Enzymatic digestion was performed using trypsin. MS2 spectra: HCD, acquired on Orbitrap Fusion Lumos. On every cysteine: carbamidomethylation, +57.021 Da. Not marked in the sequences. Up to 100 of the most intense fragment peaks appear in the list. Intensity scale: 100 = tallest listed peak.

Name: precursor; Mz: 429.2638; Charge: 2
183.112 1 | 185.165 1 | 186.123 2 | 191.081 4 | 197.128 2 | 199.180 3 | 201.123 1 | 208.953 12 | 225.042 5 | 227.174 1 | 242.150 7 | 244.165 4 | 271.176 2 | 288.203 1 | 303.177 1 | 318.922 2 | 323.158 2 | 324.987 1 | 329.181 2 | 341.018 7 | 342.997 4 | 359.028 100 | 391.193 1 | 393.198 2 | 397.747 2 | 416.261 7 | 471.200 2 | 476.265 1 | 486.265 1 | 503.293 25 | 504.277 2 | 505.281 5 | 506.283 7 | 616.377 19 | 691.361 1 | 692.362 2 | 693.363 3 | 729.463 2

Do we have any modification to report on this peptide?
No modification to report.

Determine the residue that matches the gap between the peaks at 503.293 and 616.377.
The two peaks differ by 113.084; this matches leucine or isoleucine (L/I), residue mass 113.084.

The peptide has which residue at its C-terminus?
Arginine, symbol R.

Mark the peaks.
503.293: y5, 616.377: y6, 242.150: b3, 416.261: y4, 729.463: y7, 271.176: y2-NH3, 329.181: internal LSGA, 288.203: y2, 486.265: y5-NH3

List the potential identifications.
GAILSGAIR - 0.99

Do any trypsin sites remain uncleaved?
No, none.

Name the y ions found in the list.
y2, y4, y5, y6 and y7.

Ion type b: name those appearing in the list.
b3.

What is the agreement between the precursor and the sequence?
The computed m/z is 429.2638; the error is therefore 0.0 ppm.